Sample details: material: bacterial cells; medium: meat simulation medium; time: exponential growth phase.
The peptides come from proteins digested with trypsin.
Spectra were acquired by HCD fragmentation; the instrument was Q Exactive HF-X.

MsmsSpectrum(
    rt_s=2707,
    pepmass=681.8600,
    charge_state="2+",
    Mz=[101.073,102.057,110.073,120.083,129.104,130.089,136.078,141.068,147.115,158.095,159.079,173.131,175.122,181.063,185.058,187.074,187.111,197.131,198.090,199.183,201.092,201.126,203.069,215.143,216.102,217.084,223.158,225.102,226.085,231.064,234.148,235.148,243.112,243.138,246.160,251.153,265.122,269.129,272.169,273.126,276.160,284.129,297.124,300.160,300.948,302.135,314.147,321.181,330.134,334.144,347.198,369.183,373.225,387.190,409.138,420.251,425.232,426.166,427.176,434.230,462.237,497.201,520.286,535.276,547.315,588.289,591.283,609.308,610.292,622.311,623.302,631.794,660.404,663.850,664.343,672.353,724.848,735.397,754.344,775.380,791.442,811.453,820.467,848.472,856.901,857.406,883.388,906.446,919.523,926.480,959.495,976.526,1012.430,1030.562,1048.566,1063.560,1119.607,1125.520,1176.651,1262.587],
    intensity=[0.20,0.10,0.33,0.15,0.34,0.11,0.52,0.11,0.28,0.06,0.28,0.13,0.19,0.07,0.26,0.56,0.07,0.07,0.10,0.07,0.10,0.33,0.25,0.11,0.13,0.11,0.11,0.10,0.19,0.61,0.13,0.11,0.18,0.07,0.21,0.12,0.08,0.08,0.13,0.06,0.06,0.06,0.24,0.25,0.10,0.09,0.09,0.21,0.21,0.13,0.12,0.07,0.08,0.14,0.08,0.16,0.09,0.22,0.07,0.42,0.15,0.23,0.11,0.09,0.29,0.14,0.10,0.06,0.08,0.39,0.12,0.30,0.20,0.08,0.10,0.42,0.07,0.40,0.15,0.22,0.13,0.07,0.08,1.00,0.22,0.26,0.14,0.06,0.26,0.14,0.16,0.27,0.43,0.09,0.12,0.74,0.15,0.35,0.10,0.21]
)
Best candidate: GEISQGMILSAEK (prob. 99%)
Mods: none
Formula: C57H99N15O21S
Precursor error: +14.2 ppm
Protein match: Methionine--tRNA ligase (metG, A0AAW8R6U2)
Protein's organism: Carnobacterium divergens
Marked peaks: 101.073 = Imm-Q; 102.057 = Imm-E; 129.104 = y1-H2O; 130.089 = y1-NH3; 147.115 = y1; 159.079 = a2; 187.074 = b2; 276.160 = y2; 300.160 = b3; 347.198 = y3; 369.183 = b4-H2O; 387.190 = b4; 434.230 = y4; 547.315 = y5; 660.404 = y6; 791.442 = y7; 848.472 = y8; 959.495 = y9-NH3; 976.526 = y9; 1063.560 = y10; 1176.651 = y11